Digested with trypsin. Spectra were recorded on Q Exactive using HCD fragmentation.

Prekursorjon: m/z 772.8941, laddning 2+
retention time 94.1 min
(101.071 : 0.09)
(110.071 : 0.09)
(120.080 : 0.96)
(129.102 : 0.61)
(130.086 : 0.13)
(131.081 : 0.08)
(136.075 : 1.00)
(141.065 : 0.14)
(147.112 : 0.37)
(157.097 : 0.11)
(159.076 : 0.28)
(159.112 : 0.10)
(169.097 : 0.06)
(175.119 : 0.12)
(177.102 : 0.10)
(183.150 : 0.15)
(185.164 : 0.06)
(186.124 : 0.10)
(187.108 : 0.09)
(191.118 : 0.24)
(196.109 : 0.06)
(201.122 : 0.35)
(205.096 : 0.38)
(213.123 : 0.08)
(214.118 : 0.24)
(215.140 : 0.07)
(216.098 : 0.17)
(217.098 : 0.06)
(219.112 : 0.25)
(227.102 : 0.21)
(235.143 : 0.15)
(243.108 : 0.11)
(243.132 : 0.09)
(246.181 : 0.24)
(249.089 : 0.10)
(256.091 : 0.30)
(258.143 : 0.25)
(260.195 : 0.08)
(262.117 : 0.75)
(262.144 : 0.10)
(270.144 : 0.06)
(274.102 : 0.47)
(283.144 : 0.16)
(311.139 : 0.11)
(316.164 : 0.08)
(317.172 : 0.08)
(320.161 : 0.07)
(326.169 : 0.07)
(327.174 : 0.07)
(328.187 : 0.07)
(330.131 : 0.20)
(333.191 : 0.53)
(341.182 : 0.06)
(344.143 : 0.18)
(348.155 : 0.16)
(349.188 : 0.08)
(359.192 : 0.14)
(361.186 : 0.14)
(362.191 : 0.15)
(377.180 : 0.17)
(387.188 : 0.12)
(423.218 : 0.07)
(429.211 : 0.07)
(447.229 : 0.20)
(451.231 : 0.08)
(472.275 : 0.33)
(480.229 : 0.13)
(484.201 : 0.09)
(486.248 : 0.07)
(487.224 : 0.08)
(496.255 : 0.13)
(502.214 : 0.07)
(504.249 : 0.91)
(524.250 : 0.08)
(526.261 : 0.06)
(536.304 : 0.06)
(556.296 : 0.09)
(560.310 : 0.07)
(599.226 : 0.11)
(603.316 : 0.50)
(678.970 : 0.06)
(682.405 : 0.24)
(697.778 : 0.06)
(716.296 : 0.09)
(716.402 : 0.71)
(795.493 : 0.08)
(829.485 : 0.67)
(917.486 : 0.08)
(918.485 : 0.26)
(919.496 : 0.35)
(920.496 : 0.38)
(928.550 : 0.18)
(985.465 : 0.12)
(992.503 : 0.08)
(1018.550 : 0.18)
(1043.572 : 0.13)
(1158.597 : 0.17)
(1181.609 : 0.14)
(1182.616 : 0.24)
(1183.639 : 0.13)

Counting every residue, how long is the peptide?
15 residues long.

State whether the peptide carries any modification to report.
Nope.

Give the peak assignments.
504.249,y5+
716.402,y7+
829.485,y8+
603.316,y6+
274.102,b3+
256.091,b3-H2O+
159.076,b2+
214.118,internal VGG
447.229,y4+
928.550,y9+
344.143,internal DID
1158.597,y11+
359.192,a4+
141.065,b2-H2O+
1043.572,y10+
175.119,y1+
387.188,b4+
599.226,b6-H2O+
243.108,internal GGQ
101.071,immonium Q
716.296,b7+
484.201,b5-H2O+
131.081,a2+
487.224,y5-NH3+
429.211,y4-H2O+
502.214,b5+
486.248,y5-H2O+
328.187,internal DVI

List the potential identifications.
ASDIDDVILVGGQSR (prob. 99%)

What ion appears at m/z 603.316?
It is y6+ at m/z 603.316: the last 6 residues (VGGQSR), charge 1+.

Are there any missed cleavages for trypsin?
None present.

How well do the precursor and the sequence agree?
Against the calculated m/z of 772.8994, the error is -6.8 ppm.

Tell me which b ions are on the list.
b2, b3, b4, b5 and b7.